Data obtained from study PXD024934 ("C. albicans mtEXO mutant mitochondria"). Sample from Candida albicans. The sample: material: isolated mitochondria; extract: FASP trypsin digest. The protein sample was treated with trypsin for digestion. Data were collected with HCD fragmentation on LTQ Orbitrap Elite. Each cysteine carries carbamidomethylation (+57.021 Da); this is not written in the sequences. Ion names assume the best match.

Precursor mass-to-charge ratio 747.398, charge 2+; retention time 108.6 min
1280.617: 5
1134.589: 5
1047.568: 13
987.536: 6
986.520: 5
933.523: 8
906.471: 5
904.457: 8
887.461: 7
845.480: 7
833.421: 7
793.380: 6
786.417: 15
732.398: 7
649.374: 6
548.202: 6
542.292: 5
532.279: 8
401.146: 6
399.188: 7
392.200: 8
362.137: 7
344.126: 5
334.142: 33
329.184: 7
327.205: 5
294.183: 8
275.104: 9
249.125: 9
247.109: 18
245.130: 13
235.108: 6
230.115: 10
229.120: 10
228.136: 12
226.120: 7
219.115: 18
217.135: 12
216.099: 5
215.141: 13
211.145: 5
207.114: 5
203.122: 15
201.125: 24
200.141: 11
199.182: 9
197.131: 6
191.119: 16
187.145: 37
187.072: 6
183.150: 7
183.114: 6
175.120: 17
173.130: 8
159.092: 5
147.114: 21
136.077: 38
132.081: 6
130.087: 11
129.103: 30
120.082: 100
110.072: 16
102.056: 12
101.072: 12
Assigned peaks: {"y1": 147.114, "y2": 294.183, "y5": 649.374, "y8": 933.523, "y9": 1047.568, "b2": 219.115, "b3": 334.142, "y1-H2O": 129.103, "y1-NH3": 130.087, "a2": 191.119, "immonium Q": 101.072, "immonium F": 120.082}
ID: FADINGQVNQLFK
Conf.: 0.99
Backbone bonds with an ion: 7 of 12
Protein's organism: Candida albicans
Order not shown by the fragments: F1-A2, G6-V8, N9-L11